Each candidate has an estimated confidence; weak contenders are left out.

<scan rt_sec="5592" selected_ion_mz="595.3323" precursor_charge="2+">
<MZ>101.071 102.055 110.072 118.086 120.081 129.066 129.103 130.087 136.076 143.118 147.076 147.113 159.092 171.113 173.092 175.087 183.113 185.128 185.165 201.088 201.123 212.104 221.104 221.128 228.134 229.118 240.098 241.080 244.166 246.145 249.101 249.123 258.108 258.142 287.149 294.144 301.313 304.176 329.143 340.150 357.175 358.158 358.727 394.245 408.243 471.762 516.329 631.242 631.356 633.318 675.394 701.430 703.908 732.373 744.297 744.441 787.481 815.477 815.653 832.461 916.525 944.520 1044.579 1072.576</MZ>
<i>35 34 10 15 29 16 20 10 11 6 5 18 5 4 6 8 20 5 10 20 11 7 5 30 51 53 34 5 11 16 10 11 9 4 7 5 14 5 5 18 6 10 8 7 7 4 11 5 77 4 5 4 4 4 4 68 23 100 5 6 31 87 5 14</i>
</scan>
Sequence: FRVLDLAEQV
Estimated confidence: 0.99
Other possibilities: none close
Calculated mass: 1188.6503 Da | Precursor mass error: -0.2 ppm | Intensity explained: 70% | Bonds covered: 7 of 9 | From protein: Splicing factor 45 (Rbm17, Q8JZX4) | Residues: 396-405 | Protein's organism: Mus musculus | Observed mass: 1188.650 Da
Matched peaks:
101.071  Q immonium
102.055  E immonium
118.086  y1
120.081  F immonium
173.092  internal AE-CO
185.128  internal LA
201.088  internal AE
228.134  y2-H2O
229.118  y2-NH3
240.098  internal EQ-H2O
246.145  y2
258.108  internal EQ
287.149  b2-NH3
304.176  b2
329.143  internal AEQ
357.175  y3-H2O
358.158  y3-NH3
408.243  b7^2
516.329  b4
631.356  b5
744.441  b6
787.481  a7
815.477  b7
916.525  a8
944.520  b8
1044.579  a9
1072.576  b9

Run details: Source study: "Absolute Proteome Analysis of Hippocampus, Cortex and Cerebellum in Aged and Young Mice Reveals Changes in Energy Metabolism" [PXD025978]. This one is from Mus musculus. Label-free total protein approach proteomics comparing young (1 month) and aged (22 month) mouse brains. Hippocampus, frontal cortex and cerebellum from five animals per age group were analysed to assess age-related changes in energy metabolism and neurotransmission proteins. The protease used was trypsin. Fragment spectra were generated by HCD and measured on Q Exactive HF.